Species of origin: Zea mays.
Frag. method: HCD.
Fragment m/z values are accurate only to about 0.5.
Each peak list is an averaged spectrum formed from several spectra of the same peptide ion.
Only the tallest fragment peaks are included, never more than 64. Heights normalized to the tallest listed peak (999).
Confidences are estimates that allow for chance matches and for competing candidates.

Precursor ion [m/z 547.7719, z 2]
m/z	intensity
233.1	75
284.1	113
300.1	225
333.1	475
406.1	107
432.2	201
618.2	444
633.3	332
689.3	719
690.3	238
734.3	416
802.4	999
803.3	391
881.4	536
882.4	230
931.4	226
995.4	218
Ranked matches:
- YELADAVDAK, 0.99
Chemical formula: C48H75N11O18
Theoretical neutral mass: 1093.5292 Da
Fragment ions:
- 333.1: y3
- 432.2: y4
- 618.2: y6
- 689.3: y7
- 802.4: y8
- 931.4: y9
- 406.1: b3
- 690.3: y7 isotope
- 803.3: y8 isotope